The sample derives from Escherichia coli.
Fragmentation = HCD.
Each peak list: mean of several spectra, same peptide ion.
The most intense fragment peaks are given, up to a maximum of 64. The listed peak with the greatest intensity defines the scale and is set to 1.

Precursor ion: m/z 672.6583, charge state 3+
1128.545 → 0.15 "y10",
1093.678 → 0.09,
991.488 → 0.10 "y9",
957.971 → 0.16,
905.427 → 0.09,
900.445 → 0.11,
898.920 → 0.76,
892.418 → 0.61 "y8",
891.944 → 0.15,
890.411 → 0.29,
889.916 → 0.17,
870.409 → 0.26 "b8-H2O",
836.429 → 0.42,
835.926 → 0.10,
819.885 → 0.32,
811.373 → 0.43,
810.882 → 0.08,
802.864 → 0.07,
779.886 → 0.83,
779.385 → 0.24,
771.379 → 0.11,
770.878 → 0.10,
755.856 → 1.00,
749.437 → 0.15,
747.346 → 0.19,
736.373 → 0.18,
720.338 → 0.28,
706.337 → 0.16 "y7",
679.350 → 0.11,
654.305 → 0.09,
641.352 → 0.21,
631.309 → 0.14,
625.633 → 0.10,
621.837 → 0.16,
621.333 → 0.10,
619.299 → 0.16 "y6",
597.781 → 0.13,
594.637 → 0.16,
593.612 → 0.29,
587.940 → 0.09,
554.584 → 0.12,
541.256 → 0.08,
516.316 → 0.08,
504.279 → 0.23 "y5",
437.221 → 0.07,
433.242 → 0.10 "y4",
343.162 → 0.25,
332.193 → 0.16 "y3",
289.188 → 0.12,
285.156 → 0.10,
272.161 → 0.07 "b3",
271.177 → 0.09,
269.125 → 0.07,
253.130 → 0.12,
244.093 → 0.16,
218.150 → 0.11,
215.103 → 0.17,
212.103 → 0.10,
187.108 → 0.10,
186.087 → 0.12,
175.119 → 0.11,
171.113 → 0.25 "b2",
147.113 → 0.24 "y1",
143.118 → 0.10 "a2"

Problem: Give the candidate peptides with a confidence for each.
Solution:
  LGTQA[Trimethyl]NNM[Oxidation]HVWSDATGQK (confidence 0.98)

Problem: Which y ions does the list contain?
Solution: y1, y3, y4, y5, y6, y7, y8, y9 and y10.